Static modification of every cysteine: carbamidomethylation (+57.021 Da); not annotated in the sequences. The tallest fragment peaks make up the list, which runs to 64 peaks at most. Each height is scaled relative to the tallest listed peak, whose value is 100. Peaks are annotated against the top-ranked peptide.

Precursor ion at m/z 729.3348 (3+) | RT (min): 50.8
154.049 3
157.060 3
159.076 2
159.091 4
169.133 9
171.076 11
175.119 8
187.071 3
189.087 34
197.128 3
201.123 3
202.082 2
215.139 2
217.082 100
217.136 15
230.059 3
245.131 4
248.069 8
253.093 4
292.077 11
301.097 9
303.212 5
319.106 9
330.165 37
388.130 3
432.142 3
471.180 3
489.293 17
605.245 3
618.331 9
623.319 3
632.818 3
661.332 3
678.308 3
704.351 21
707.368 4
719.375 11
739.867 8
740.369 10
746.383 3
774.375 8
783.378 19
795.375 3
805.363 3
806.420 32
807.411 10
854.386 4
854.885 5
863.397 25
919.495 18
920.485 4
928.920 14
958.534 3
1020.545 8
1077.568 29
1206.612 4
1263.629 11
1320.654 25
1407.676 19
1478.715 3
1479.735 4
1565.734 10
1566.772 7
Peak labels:
| m/z | ion |
|---|---|
| 159.076 | SA internal |
| 159.091 | immonium W |
| 187.071 | GE internal |
| 189.087 | a2 |
| 197.128 | TL-H2O internal |
| 201.123 | LS internal |
| 202.082 | SGG internal |
| 215.139 | TL internal |
| 217.082 | b2 |
| 217.136 | IM-CO internal |
| 230.059 | CS-H2O internal |
| 245.131 | IM internal |
| 248.069 | CS internal |
| 292.077 | MC internal |
| 301.097 | CSA-H2O internal |
| 303.212 | y2 |
| 319.106 | CSA internal |
| 330.165 | b3 |
| 489.293 | y3 |
| 618.331 | y4 |
| 623.319 | y11-H2O++ |
| 704.351 | y13++ |
| 719.375 | y5 |
| 739.867 | y14++ |
| 740.369 | y14++ isotope |
| 774.375 | y15-H2O++ |
| 783.378 | y15++ |
| 806.420 | y6 |
| 854.386 | y16-H2O++ |
| 854.885 | y16-NH3++ |
| 863.397 | y16++ |
| 919.495 | y7 |
| 928.920 | y17++ |
| 1020.545 | y8 |
| 1077.568 | y9 |
| 1206.612 | y10 |
| 1263.629 | y11 |
| 1320.654 | y12 |
| 1407.676 | y13 |
| 1478.715 | y14 |
| 1565.734 | y15 |
Top hit: SEIMCSASGGEGTLSTEWRK
Estimated confidence: confident, 99%
Alternatives: none close
Modifications: only the fixed ones
Formula: C89H144N26O34S2
Protein: Uncharacterized protein (DPMN_031592, A0A9D4M2L8)
Protein positions: 119-138
Measured neutral mass: 2184.983 Da
Residues the ladder does not order: S1-E2, R19-K20

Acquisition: Taxon: Dreissena polymorpha. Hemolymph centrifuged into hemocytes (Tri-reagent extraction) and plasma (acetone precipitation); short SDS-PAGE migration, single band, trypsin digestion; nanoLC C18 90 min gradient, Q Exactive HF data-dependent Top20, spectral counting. The proteins had been digested by trypsin. Source instrument: Q Exactive HF.